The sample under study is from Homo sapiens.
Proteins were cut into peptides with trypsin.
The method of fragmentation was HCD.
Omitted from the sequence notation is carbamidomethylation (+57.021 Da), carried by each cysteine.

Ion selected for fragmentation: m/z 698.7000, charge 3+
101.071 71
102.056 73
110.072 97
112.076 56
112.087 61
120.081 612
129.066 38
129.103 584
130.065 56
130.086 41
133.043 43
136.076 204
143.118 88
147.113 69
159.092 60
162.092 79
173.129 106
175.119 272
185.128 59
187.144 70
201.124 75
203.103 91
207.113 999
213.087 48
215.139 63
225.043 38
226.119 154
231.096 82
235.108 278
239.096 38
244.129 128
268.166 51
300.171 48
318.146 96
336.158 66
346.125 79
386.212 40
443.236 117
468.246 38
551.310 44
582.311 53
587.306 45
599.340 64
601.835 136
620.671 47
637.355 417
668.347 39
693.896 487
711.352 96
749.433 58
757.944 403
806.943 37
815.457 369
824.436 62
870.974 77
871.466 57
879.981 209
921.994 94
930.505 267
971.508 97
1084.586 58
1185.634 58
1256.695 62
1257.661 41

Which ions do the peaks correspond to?
mz,ion
175.119,y1 +R
386.212,y3 +PN
443.236,y4 +G
599.340,y5 +R
300.171,y5(2+)
551.310,y9(2+)
601.835,y10(2+) +T
637.355,y11(2+) +A
693.896,y12(2+) +L
757.944,y13(2+) +K
815.457,y14(2+) +D
879.981,y15(2+) +E
930.505,y16(2+) +T
620.671,y16(3+)
235.108,b2 +SF
336.158,b3 +T
582.311,y5-17
711.352,y6-17
824.436,y7-17
971.508,y8-17
1084.586,y9-17
1185.634,y10-17
749.433,y13-17(2+)
806.943,y14-17(2+)
870.974,y15-18(2+)
871.466,y15-17(2+)
921.994,y16-17(2+)
318.146,b3-18
207.113,a2
185.128,LA internal
187.144,TL-28 internal
203.103,TE-28 internal
213.087,TE-18 internal
215.139,TL internal
231.096,TE internal
244.129,DK internal
346.125,TED internal
102.056,Imm-E
112.087,Imm-R-17
120.081,Imm-F

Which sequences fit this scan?
SFTEDKLATLFLERGPNR, confident, 99%